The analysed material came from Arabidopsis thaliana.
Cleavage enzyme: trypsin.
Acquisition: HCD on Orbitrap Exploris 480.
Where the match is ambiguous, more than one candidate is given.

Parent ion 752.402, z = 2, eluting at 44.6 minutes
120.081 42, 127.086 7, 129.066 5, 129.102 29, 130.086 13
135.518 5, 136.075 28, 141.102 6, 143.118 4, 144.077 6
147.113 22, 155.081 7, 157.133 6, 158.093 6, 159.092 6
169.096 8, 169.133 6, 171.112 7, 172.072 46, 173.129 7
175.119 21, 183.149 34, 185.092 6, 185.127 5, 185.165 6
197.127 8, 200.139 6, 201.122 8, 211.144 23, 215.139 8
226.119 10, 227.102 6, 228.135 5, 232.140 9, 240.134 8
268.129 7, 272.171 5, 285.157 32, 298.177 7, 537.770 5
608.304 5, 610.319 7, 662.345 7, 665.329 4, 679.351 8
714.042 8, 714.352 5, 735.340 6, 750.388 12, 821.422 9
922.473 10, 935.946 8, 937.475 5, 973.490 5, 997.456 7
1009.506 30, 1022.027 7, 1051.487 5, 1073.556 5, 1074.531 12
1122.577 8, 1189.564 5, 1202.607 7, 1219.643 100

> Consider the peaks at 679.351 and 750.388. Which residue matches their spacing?
The observed gap, 71.037, agrees with the residue mass of alanine (A), 71.037.

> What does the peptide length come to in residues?
The peptide is 15 residues long.

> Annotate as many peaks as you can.
immonium F at 120.081; internal GI-CO at 143.118; a2+ at 144.077; y1-NH3+ at 158.093; internal GI at 171.112; b2+ at 172.072; internal LS-CO at 173.129; y1+ at 175.119; internal IP-CO at 183.149; internal LS at 201.122; internal IP at 211.144; b3-NH3+ at 268.129; b3+ at 285.157; internal PLS at 298.177; y12++ at 610.319; y6+ at 679.351; y7+ at 750.388; y8+ at 821.422; y9+ at 922.473; y10+ at 1009.506; y11+ at 1122.577; y12-NH3+ at 1202.607; y12+ at 1219.643

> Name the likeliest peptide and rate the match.
  NGIPLSTAAAANFTR | confident, 99%

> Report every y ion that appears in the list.
y1, y6, y7, y8, y9, y10, y11 and y12.

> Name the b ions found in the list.
b2 and b3.

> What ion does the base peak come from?
Peak at m/z 1219.643, assigned y12+: the last 12 residues (PLSTAAAANFTR), charge 1+.

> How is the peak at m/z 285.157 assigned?
At m/z 285.157 the ion is b3+, which denotes the first 3 residues (NGI), charge 1+.